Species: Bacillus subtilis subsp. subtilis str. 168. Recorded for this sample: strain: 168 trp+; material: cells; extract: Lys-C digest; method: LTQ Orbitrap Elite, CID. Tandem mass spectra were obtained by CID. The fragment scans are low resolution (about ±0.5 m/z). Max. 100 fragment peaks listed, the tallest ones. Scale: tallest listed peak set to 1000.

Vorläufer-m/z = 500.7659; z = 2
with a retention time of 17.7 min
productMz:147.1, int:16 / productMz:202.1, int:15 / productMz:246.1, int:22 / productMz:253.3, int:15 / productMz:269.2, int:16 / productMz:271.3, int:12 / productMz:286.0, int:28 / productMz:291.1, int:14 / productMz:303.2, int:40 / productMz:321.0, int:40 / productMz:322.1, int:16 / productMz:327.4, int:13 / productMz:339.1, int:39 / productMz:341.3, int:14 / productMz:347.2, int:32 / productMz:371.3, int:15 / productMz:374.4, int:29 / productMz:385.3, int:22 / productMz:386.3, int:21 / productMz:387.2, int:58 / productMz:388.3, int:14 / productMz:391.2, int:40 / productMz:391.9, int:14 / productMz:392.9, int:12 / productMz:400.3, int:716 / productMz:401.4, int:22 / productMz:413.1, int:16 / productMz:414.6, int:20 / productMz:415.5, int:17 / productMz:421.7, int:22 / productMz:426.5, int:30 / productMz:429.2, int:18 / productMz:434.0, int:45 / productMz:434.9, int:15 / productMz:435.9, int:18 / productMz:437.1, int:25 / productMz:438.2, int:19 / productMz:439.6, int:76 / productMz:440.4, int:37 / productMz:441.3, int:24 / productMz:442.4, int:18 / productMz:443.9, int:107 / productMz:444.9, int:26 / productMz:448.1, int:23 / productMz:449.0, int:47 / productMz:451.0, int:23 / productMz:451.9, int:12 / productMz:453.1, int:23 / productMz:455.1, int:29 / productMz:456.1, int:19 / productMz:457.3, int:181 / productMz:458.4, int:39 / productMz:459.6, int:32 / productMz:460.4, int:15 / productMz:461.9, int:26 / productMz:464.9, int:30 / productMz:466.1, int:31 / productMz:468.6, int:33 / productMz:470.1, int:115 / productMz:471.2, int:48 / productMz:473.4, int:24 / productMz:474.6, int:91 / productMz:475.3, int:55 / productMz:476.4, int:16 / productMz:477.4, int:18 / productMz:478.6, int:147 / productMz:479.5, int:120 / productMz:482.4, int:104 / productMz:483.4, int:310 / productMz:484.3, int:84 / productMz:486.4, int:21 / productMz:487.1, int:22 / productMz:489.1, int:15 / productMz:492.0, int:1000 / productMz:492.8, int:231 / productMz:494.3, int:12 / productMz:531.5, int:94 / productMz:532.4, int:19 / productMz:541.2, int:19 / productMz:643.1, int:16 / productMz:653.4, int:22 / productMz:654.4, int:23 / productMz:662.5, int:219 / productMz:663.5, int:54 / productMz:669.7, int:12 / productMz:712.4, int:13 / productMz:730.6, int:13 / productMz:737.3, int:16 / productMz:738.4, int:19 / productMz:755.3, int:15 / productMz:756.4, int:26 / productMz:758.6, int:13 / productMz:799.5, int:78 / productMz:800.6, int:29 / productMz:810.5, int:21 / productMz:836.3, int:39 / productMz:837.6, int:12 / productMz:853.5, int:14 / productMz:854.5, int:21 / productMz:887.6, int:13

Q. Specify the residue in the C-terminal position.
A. K (lysine).

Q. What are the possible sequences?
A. NSHMALTVK
Match confidence: near certain

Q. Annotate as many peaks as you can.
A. 246.1 is y2, 347.2 is y3, 531.5 is y5, 662.5 is y6, 799.5 is y7, 400.3 is y7 2+, 443.9 is y8 2+, 339.1 is b3, 470.1 is b4, 654.4 is b6, 854.5 is b8, 492.0 is prec-H2O 2+, 471.2 is b4 13C, 532.4 is y5 13C, 663.5 is y6 13C, 800.6 is y7 13C

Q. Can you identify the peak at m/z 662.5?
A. That peak, m/z 662.5, is y6: the last 6 residues (MALTVK), charge 1+.

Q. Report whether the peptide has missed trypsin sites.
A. No site was missed.

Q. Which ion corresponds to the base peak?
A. That's prec-H2O 2+ at m/z 492.0, in other words the whole peptide after loss of water.

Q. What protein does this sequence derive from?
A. Cell wall-associated protease (wprA, P54423), residues 72 to 80.